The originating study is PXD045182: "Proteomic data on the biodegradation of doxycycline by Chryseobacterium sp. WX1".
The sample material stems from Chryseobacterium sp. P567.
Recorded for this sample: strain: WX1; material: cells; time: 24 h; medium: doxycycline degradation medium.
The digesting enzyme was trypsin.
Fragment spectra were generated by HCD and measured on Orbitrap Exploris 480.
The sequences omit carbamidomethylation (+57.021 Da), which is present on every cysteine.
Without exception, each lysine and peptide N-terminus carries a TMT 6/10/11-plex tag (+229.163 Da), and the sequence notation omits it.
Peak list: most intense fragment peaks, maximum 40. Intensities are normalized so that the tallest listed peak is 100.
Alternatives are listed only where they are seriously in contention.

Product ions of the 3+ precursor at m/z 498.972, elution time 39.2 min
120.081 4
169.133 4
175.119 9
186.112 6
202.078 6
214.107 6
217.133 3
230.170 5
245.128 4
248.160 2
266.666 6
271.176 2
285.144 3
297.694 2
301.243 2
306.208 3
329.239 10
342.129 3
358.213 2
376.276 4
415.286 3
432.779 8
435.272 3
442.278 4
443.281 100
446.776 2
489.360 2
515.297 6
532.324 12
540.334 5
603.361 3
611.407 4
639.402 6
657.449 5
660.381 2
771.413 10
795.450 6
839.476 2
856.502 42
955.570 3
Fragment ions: 175.119 y1+; 435.272 y3+; 532.324 y4+; 266.666 y4++; 603.361 y5+; 660.381 y6+; 856.502 y8+; 955.570 y9+; 329.239 b1+; 443.281 b2+; 540.334 b3+; 639.402 b4+; 271.176 y2-NH3+; 515.297 y4-NH3+; 839.476 y8-NH3+; 301.243 a1+; 415.286 a2+; 611.407 a4+; 217.133 internal PF-CO; 245.128 internal PF; 358.213 internal PFL; 120.081 Imm-F; 230.170 whole tag
Peptide: VNPVLT(-18.01)GAPFLR [0.90]
PTMs: dehydration on T6 | Formula: C68[13C]4H116N17[15N]O16 | Intensity explained: 76% | Cleavages seen: 9 of 11 | Observed mass: 1493.894 Da